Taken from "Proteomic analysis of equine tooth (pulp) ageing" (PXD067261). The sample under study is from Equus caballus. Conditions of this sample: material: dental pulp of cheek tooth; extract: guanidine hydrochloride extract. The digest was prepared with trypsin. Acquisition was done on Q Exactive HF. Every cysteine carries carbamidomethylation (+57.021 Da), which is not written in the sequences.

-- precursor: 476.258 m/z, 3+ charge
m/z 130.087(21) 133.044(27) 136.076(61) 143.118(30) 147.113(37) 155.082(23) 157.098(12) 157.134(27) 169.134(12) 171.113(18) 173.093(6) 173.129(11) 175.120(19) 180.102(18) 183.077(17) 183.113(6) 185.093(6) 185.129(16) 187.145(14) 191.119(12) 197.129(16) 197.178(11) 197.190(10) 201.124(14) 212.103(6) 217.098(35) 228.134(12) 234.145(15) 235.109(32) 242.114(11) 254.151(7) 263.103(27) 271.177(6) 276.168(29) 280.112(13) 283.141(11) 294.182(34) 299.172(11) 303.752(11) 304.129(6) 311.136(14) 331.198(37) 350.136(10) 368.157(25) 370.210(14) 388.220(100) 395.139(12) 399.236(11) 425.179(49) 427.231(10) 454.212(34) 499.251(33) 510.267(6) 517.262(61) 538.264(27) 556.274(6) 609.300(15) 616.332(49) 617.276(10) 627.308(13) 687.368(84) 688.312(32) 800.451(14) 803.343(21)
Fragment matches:
388.220 y4
687.368 y7
517.262 y5
616.332 y6
425.179 b6-H2O
331.198 y3
147.113 y1
499.251 y5-H2O
143.118 internal GL-CO
157.134 internal LA-CO
538.264 b7-H2O
368.157 b5-H2O
155.082 internal GP
130.087 y1-NH3
171.113 internal GL
183.077 b2-H2O
185.129 internal LA
609.300 b8-H2O
234.145 y2
800.451 y8
311.136 b4-H2O
370.210 y4-H2O
627.308 b8
157.098 y3-H2O²⁺
228.134 internal GGL
299.172 internal AGGL
242.114 internal GPS
556.274 b7
185.093 internal PS
173.093 a2
Candidate: EAGAGGLAIAVEGPSK
P(correct): 99%
Formula: C61H103N17O22
Theoretical neutral mass: 1425.7464 Da
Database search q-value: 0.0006
Stretches of unproven order: E1-L7
Likely also present: FDAYCFK, charge 2, m/z 475.71; its peaks: b2 263.103, y2 294.182, y3 454.212, y4 617.276, y5 688.312, y6 803.343